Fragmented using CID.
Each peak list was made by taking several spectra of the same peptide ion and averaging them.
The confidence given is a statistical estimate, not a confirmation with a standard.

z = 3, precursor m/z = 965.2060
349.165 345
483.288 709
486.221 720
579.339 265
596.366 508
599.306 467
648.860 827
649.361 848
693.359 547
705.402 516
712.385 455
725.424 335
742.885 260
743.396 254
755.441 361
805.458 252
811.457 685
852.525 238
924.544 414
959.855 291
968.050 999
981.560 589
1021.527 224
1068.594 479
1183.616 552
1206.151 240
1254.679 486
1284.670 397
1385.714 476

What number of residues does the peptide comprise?
Peptide length = 27 residues.

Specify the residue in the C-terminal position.
Lysine, symbol K.

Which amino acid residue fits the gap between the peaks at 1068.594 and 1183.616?
The step is 115.022; aspartate (D) has residue mass 115.027 and matches it.

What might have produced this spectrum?
ALNLALQKPEFALVTTDSGIVLLHN(deam)SK, probability 99%

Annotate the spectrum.
- y3 +N(deam)SK, 349.165
- y4 +H, 486.221
- y5 +L, 599.306
- y6 +L, 712.385
- y7 +V, 811.457
- y8 +I, 924.544
- y9 +G, 981.560
- y10 +S, 1068.594
- y11 +D, 1183.616
- y12 +T, 1284.670
- y13 +T, 1385.714
- y13++, 693.359
- y14++ +V, 742.885
- y19++, 1021.527
- y22++ +LQK, 1206.151
- b5, 483.288
- b6 +L, 596.366
- b8 +QK, 852.525
- b12++, 648.860
- b13++ +L, 705.402
- b15++ +VT, 805.458
- b6-NH3, 579.339
- b12++ isotope, 649.361
- y14++ isotope, 743.396

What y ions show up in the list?
y3, y4, y5, y6, y7, y8, y9, y10, y11, y12, y13, y14, y19 and y22.